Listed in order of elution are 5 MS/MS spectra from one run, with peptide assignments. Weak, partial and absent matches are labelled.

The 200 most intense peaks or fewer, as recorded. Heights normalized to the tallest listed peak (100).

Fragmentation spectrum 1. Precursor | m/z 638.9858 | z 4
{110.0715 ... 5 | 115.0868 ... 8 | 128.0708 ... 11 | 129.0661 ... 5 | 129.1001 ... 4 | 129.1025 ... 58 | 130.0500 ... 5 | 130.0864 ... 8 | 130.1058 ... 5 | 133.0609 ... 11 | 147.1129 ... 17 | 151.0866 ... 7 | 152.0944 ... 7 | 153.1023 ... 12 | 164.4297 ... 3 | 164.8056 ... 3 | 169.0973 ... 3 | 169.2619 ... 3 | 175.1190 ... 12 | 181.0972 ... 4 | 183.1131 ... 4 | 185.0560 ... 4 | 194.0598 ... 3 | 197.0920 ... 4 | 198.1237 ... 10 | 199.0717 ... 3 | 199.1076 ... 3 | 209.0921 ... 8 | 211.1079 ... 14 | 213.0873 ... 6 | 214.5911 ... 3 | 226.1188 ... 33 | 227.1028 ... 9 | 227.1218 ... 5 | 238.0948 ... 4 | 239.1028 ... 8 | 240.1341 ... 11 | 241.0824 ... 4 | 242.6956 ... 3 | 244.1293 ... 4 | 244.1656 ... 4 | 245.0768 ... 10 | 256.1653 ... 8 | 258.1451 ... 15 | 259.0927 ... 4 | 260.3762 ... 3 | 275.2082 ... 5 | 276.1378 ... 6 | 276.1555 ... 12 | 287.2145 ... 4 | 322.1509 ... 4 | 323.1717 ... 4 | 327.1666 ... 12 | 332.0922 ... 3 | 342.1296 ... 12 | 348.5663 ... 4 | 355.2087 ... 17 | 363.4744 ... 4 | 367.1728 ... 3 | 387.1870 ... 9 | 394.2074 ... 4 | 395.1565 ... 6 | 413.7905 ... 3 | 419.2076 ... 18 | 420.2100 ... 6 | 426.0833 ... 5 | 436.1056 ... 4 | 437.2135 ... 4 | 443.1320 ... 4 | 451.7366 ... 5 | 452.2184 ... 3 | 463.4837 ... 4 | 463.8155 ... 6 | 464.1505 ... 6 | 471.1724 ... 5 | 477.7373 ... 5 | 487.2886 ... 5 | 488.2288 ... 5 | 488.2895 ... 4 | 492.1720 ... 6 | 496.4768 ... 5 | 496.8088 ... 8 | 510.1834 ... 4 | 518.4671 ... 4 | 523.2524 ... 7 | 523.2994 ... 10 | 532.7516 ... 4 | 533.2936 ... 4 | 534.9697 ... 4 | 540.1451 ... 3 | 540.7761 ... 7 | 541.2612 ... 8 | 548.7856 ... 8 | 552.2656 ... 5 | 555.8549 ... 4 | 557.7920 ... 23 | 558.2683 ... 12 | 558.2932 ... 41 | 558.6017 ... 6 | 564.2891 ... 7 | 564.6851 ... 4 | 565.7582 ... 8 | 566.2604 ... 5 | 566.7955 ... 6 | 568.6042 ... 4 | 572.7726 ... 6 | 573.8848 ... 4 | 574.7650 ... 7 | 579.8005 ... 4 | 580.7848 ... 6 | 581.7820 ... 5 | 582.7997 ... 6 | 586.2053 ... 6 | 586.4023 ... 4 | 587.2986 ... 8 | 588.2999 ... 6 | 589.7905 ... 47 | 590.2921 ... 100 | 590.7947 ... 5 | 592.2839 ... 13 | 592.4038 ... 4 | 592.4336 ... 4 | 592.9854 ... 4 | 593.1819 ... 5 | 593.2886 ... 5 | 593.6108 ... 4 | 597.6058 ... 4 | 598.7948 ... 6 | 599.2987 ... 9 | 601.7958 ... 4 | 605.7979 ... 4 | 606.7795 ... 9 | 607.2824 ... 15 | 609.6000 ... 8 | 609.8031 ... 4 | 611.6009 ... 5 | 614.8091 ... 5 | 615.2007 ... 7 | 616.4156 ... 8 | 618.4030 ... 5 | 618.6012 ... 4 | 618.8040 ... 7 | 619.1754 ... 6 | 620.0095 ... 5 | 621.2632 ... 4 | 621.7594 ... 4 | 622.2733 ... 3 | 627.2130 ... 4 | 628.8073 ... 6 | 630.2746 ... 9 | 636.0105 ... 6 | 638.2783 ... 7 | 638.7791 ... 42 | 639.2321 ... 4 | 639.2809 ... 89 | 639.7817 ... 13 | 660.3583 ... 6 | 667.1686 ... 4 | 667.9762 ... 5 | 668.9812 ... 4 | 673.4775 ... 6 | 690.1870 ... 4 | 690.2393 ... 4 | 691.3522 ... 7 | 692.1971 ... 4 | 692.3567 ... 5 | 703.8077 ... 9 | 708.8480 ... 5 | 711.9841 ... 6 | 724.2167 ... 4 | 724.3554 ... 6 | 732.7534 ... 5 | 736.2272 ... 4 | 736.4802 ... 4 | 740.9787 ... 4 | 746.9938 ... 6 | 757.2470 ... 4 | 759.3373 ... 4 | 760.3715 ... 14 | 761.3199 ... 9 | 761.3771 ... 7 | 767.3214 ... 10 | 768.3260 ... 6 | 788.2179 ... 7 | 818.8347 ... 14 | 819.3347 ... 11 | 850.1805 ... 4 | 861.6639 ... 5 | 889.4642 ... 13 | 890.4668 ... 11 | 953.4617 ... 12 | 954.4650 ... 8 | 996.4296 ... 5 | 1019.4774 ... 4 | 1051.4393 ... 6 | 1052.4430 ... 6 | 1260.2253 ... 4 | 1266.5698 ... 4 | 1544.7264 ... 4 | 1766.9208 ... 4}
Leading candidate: KM[+15.9949]S[+79.9663]DDDEDDEEEYGKEEHEK, probable
Error: +3.3 ppm
Fragment assignments: 129.10 -> y1-H2O; 147.11 -> y1; 258.15 -> y2-H2O; 818.83 -> y13++; 276.16 -> y2; 819.33 -> y13++ isotope; 761.32 -> y12++; 703.81 -> y11++; 630.27 -> y10-H2O++; 565.76 -> y9-H2O++; 130.09 -> y1-NH3; 788.22 -> b6; 574.77 -> y9++; 276.14 -> b2; 566.26 -> y9-H2O++ isotope; 130.11 -> y1-H2O isotope; 110.07 -> imm(H); 724.22 -> b6-CH4SO; 690.24 -> b6-H3PO4; 1019.48 -> y8; 443.13 -> b3

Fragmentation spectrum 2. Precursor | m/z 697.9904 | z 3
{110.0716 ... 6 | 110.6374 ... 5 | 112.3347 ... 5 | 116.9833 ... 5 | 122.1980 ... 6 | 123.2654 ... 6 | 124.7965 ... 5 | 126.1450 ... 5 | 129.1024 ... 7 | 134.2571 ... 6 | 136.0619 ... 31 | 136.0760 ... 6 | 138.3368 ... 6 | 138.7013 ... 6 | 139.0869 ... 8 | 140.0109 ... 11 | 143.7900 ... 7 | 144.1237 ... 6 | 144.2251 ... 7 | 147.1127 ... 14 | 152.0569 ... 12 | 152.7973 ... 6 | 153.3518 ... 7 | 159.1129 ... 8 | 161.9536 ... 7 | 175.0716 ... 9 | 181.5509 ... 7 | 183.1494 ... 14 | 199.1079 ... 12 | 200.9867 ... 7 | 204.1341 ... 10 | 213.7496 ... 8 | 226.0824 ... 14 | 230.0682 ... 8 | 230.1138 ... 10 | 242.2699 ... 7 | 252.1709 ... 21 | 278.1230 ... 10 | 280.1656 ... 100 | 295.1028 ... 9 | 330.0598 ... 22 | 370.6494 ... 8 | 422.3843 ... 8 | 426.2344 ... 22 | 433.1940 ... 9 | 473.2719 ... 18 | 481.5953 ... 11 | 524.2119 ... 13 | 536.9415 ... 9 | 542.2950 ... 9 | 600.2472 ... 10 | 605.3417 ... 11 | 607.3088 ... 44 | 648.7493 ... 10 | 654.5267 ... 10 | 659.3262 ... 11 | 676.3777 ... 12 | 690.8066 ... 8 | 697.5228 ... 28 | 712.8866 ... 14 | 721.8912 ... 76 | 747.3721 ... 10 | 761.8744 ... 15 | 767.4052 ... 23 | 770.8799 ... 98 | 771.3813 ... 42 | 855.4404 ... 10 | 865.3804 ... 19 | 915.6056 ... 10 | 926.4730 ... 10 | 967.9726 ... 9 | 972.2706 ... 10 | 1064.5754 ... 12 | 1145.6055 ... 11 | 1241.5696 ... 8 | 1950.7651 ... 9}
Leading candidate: SSS[+79.9663]PLPTVQLHPQS[+79.9663]PTAGK, probable
Error: +2.6 ppm
Fragment assignments: 770.88 -> y14++; 721.89 -> y14-H3PO4++; 771.38 -> y14++ isotope; 767.41 -> y8-H3PO4; 426.23 -> int PTVQ; 865.38 -> y8; 473.27 -> y5; 761.87 -> y14-H2O++; 147.11 -> y1; 676.38 -> int PTVQLH; 1145.61 -> y11-H3PO4; 204.13 -> y2; 230.11 -> int TAG; 433.19 -> y8++; 542.30 -> y6-H3PO4; 175.07 -> b2; 129.10 -> y1-H2O; 110.07 -> imm(H)

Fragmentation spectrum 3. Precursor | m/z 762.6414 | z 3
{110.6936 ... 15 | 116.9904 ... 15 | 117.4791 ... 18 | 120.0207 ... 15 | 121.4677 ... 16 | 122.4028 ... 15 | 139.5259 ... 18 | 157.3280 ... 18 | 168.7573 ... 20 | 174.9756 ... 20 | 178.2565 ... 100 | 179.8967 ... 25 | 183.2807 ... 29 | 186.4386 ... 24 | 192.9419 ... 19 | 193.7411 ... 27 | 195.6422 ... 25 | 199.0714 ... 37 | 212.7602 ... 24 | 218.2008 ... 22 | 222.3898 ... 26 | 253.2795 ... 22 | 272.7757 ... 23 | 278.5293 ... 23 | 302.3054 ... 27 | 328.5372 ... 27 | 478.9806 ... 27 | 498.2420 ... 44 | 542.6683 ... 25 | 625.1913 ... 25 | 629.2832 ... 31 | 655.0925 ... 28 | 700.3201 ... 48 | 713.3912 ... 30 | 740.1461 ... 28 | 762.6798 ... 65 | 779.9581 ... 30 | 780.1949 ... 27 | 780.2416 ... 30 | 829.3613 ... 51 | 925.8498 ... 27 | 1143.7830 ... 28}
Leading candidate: DTEC[+57.0215]LLQDSS[+79.9663]DIEAMEGHR, outside chance / DTEC[+57.0215]LLQDS[+79.9663]SDIEAMEGHR, outside chance / DT[+79.9663]EC[+57.0215]LLQDSSDIEAMEGHR, outside chance
Too few site-determining ions to place the modification firmly.
Fragment assignments under the best match: 829.36 -> y7; 700.32 -> y6; 498.24 -> y4; 199.07 -> b2-H2O; 629.28 -> y5

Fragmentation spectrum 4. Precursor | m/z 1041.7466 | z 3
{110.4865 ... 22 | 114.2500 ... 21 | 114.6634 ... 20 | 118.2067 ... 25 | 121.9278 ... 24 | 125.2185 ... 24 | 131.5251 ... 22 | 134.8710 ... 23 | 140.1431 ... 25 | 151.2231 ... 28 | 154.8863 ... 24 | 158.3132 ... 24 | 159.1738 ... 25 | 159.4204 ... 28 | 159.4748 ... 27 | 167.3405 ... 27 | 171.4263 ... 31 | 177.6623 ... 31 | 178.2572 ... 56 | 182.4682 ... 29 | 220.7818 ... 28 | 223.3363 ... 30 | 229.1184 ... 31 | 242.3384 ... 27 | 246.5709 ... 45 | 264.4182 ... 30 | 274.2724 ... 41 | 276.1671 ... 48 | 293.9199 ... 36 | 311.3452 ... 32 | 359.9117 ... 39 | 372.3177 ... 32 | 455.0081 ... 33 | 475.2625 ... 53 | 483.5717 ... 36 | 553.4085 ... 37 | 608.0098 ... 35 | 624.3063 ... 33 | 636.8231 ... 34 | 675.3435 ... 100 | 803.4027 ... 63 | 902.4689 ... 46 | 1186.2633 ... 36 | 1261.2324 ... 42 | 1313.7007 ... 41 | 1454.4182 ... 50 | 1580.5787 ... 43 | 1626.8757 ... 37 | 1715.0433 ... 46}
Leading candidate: EAEES[+79.9663]AVC[+57.0215]AVEDMEC[+57.0215]SDTQVQEAAQTR, outside chance / EAEESAVC[+57.0215]AVEDMEC[+57.0215]S[+79.9663]DTQVQEAAQTR, outside chance / EAEESAVC[+57.0215]AVEDMEC[+57.0215]SDT[+79.9663]QVQEAAQTR, outside chance
Too few site-determining ions to place the modification firmly.
Fragment assignments under the best match: 675.34 -> y6; 803.40 -> y7; 475.26 -> y4; 276.17 -> y2; 902.47 -> y8

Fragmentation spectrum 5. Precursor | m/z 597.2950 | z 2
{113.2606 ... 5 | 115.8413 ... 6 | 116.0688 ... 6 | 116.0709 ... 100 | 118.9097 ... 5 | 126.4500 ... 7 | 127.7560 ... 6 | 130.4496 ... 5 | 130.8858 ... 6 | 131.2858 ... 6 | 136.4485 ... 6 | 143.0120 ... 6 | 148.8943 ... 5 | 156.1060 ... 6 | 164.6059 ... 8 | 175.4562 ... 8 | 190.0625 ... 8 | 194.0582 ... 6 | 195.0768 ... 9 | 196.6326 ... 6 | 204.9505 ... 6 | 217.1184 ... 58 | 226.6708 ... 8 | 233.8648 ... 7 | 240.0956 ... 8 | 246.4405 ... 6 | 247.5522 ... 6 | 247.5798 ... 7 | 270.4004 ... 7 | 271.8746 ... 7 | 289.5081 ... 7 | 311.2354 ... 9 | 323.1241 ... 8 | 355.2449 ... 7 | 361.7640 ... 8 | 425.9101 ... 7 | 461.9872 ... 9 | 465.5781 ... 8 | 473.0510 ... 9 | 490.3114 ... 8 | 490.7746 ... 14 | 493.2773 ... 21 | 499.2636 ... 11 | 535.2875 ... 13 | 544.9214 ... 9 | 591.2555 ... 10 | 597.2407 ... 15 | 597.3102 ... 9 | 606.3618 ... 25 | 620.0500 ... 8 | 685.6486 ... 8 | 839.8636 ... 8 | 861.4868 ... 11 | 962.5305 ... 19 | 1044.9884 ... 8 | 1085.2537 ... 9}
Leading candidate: VS[+79.9663]PLNLSSVTP, probable
Error: +1.2 ppm
Fragment assignments: 116.07 -> y1; 217.12 -> y2; 606.36 -> b6-H3PO4; 493.28 -> b5-H3PO4; 591.26 -> b5

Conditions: Derived from Mus musculus. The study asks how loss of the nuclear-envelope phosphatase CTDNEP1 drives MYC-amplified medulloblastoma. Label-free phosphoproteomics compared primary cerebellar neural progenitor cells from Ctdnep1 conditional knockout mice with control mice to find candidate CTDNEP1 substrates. Sample details: material: cerebellar neural progenitor cells (primary culture); extract: phosphopeptides. The proteins had been digested by trypsin. Run on LTQ Orbitrap Elite.